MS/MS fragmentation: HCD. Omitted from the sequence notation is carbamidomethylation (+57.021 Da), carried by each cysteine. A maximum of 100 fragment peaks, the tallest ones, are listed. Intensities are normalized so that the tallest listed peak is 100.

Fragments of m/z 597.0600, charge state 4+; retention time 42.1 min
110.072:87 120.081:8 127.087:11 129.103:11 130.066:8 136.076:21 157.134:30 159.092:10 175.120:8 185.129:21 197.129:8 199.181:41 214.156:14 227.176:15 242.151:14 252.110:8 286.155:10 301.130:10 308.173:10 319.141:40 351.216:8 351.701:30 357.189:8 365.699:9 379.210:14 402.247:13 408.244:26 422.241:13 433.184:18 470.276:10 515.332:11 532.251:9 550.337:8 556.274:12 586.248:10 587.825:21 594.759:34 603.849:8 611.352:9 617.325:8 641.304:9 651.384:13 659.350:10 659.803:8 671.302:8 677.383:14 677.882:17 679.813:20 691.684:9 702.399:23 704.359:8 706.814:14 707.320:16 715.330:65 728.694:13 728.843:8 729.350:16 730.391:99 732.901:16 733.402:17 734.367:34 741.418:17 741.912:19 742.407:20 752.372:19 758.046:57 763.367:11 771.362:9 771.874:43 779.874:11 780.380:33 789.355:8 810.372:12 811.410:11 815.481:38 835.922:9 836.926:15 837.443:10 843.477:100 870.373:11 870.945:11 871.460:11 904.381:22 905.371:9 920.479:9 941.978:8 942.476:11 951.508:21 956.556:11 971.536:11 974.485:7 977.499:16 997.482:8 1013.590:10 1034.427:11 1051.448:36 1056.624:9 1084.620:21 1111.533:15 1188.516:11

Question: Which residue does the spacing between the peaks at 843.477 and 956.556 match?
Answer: A gap of 113.079 fits leucine or isoleucine (L/I), residue mass 113.084.

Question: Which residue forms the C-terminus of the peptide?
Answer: Residue: tyrosine (Y).

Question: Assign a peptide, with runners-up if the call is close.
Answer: LAERPYIIAGLHFDQEVNHY
Posterior probability: 0.90

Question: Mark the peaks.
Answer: y2 = 319.141; y3 = 433.184; y4 = 532.251; y6 = 789.355; y7 = 904.381; y8 = 1051.448; y9 = 1188.516; y9++ = 594.759; y11++ = 679.813; y12++ = 715.330; y13++ = 771.874; y18+++ = 734.367; y19+++ = 758.046; b2 = 185.129; b4 = 470.276; b6 = 730.391; b6++ = 365.699; b7 = 843.477; b7++ = 422.241; b8 = 956.556; b10 = 1084.620; b13++ = 741.418; y2-H2O = 301.130; y8-NH3 = 1034.427; y9-NH3++ = 586.248; y11-NH3++ = 671.302; y12-NH3++ = 706.814; y13-NH3++ = 763.367; b6-NH3++ = 357.189; b13-NH3++ = 732.901; a2 = 157.134; a6 = 702.399; a7 = 815.481; a10 = 1056.624; int. II-CO = 199.181; int. II = 227.176; int. IAG = 242.151; int. NH = 252.110; int. GLH = 308.173; int. AGLH = 379.210; imm. H = 110.072; imm. F = 120.081; imm. Y = 136.076; y12-NH3++ 13C = 707.320; b13-NH3++ 13C = 733.402

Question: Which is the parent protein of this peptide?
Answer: Ethanolamine-phosphate cytidylyltransferase (PCYT2, Q99447), residues 239 to 258.

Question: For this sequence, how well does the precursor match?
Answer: The deviation from the calculated m/z of 597.0551 is +8.2 ppm.

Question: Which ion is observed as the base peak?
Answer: m/z 843.477 represents b7, namely the first 7 residues (LAERPYI), charge 1+.